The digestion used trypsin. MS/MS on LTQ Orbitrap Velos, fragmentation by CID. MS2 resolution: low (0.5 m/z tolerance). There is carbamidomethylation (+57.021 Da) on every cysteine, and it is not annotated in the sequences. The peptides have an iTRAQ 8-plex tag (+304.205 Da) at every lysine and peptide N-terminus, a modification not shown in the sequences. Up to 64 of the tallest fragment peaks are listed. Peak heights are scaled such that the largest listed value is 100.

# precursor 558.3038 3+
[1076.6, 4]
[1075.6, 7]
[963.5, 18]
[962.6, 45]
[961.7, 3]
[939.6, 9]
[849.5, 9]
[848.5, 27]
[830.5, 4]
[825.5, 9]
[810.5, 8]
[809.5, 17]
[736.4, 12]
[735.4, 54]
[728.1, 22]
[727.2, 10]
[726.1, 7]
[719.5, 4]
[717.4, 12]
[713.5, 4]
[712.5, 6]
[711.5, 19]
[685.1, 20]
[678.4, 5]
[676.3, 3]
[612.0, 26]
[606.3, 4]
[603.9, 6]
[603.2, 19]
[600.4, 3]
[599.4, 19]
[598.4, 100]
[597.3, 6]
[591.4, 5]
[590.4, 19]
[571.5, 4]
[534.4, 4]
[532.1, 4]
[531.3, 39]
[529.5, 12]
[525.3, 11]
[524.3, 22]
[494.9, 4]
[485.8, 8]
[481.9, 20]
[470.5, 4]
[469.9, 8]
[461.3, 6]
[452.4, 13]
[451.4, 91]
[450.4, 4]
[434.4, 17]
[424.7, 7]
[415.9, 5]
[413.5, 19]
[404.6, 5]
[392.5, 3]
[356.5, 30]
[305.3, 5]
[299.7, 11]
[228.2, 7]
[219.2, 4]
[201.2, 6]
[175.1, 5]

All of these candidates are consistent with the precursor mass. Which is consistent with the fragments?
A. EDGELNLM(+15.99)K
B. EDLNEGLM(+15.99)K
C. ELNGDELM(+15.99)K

Candidate A: EDGELNLM(+15.99)K. The matched b and y ions number 15 for A, 8 for B and 8 for C.

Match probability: 0.99
Matched peaks: y2++ = 299.7, y3++ = 356.5, y4++ = 413.5, b5-H2O++ = 415.9, b5++ = 424.7, b1+ = 434.4, y1+ = 451.4, y1+ isotope = 452.4, y5++ = 469.9, b6++ = 481.9, b7-H2O++ = 529.5, b2-H2O+ = 531.3, b2-H2O+ isotope = 532.1, y6++ = 534.4, y2+ = 598.4, y2+ isotope = 599.4, b3+ = 606.3, y3+ = 711.5, y3+ isotope = 712.5, b4-H2O+ = 717.4, b4+ = 735.4, b4+ isotope = 736.4, y4+ = 825.5, b5-H2O+ = 830.5, b5+ = 848.5, b5+ isotope = 849.5, b6+ = 962.6, b6+ isotope = 963.5, b7+ = 1075.6, b7+ isotope = 1076.6